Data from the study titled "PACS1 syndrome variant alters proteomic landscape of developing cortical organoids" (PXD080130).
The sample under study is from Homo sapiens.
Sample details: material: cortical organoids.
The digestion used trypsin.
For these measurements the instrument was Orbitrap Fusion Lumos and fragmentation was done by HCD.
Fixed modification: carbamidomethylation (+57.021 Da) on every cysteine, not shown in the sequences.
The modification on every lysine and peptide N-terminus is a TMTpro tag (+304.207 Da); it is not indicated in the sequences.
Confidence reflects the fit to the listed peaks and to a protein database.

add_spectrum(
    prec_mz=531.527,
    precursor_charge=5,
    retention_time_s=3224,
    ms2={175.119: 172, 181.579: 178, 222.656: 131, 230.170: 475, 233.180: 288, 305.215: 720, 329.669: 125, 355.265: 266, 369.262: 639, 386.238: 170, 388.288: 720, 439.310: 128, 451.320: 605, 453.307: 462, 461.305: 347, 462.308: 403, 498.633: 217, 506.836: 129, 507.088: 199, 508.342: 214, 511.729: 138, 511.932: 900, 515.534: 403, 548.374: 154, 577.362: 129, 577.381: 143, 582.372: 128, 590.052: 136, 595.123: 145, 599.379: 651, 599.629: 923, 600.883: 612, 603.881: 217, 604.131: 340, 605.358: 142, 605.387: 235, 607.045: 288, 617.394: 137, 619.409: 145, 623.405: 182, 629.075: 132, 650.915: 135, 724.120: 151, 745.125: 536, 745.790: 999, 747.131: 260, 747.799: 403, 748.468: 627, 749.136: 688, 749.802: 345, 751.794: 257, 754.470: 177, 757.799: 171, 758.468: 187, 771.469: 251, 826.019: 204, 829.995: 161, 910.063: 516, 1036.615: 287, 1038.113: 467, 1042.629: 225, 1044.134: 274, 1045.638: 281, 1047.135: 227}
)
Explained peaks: y1 +K (451.320) | y2 +G (508.342) | b1++ +K (369.262) | b3++ +PA (453.307) | y3-H3PO4 (577.362) | y5-H3PO4 (771.469) | y5-H3PO4++ (386.238) | y7-H3PO4++ (650.915) | y10-H3PO4++ (826.019) | y12-H3PO4++ (910.063) | b6-H2O++ (619.409) | parent-H3PO4^5 (511.932) | tag ion (305.215)
Top hit: KPAPPRPKPPS(ph)GK (confidence 99%)
Elemental formula: C94[13C]28H206N23[15N]8O30P
Calculated mass: 2652.5987 Da
Bonds covered: 4 of 12
Protein: Epidermal growth factor receptor substrate 15-like 1 (EPS15L1, Q9UBC2)
Protein's organism: Homo sapiens
Observed mass: 2652.599 Da
Order not fixed by the main ion series: P2-A3, P4-S11